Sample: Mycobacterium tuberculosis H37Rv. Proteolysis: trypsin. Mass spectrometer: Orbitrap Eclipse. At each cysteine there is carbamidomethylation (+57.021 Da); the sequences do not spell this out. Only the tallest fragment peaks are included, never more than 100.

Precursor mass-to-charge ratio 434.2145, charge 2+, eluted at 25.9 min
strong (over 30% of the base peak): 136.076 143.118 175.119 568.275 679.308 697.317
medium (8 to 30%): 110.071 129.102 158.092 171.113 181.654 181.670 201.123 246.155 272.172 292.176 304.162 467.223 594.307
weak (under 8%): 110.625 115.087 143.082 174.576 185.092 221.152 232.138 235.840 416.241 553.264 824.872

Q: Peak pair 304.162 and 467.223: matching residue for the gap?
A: That is a gap of 163.061, so it matches tyrosine (Y) (residue mass 163.063).

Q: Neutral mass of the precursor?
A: From (m/z − 1.00728) × 2 we get 866.414 Da.

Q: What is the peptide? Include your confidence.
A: AVETYER
How sure: secure

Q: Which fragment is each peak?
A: y5 697.32, a2 143.12, y1 175.12, y4 568.28, imm(Y) 136.08, y5-H2O 679.31, b2 171.11, y3 467.22, y1-NH3 158.09, y2 304.16

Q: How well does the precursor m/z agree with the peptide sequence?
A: Against the calculated m/z of 434.2140, the error is +1.2 ppm.

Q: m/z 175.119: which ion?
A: Ion: y1. m/z: 175.119. Corresponds to the last residue (R), charge 1+.

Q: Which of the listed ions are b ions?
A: b2.